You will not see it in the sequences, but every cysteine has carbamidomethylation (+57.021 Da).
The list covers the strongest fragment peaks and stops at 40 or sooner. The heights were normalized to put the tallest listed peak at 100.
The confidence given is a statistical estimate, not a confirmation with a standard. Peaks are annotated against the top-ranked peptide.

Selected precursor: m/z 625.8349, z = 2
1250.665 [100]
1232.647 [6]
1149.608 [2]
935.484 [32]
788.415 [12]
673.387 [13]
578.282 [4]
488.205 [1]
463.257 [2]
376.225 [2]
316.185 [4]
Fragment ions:
316.185 b2
376.225 y3
463.257 b3
578.282 b4
673.387 y6
788.415 y7
935.484 y8
1149.608 y9
1250.665 p
Best match: TK(hib)FDPSLTQK (90%)
PTMs: hydroxyisobutyrylation on K2
Matched intensity: 96%
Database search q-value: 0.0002
Taxon: Mus musculus
Observed mass: 1249.655 Da

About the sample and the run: The biological material was derived from Mus musculus. Conditions of this sample: material: kidney. Digestion enzyme: trypsin. Tandem mass spectra were obtained on timsTOF Pro. Multiply charged fragments may be listed at their singly charged m/z, since the data were charge-deconvoluted.